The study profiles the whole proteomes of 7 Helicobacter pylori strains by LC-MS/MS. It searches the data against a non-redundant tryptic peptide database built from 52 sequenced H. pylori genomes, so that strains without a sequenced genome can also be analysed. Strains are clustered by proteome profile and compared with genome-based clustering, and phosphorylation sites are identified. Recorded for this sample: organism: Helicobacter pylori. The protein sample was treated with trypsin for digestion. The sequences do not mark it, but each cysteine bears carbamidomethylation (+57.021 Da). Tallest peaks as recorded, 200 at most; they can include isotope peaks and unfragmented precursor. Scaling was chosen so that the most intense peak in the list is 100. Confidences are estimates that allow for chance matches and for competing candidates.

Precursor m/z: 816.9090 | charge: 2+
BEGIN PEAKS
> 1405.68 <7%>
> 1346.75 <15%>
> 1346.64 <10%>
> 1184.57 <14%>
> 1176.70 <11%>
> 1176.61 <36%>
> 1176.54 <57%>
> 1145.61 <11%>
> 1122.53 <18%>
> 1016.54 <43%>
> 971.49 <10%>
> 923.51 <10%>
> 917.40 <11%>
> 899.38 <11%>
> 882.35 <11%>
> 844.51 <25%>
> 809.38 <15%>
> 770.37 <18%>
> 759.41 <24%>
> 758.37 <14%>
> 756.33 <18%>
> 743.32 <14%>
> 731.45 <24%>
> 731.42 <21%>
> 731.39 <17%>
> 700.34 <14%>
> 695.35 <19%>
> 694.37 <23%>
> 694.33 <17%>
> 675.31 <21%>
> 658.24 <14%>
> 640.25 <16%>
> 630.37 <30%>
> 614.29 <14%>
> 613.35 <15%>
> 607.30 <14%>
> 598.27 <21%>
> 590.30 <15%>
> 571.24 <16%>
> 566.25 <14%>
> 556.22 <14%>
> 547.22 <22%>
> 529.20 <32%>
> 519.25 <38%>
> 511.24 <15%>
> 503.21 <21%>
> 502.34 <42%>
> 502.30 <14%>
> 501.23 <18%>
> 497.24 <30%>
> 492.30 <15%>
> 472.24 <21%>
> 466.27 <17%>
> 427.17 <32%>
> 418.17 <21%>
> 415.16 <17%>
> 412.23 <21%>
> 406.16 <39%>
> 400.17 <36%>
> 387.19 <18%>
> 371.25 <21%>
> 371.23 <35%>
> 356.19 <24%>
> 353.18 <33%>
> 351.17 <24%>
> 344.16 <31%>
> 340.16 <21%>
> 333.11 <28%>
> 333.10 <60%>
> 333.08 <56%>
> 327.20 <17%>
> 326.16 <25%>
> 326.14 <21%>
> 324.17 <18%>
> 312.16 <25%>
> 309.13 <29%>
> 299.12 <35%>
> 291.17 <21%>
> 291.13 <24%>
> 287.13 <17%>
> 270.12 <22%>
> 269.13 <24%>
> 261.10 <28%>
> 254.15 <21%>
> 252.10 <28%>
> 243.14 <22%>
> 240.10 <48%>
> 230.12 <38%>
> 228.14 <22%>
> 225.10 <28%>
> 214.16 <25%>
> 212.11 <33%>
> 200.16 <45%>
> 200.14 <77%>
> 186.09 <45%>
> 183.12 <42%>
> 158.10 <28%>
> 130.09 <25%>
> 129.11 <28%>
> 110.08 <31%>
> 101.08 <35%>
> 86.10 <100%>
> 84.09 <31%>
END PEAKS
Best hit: NATGICGDITQIEIK - confident
Chemical formula: C68H117N19O25S
Precursor error: -9.4 ppm
Explained intensity: 16%
Bonds covered: 9 of 14
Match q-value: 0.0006
Neutral mass: 1631.803 Da
Assigned peaks: y(1)-NH3 = 130.09, b(2) = 186.09, b(3)-H2O = 269.13, b(3) = 287.13, b(4)-H2O = 326.14, b(4) = 344.16, y(3)-H2O = 371.23, y(4) = 502.34, y(5)-NH3 = 613.35, y(5) = 630.37, y(6) = 731.42, y(7) = 844.51, y(9) = 1016.54, y(10) = 1176.61, y(12) = 1346.64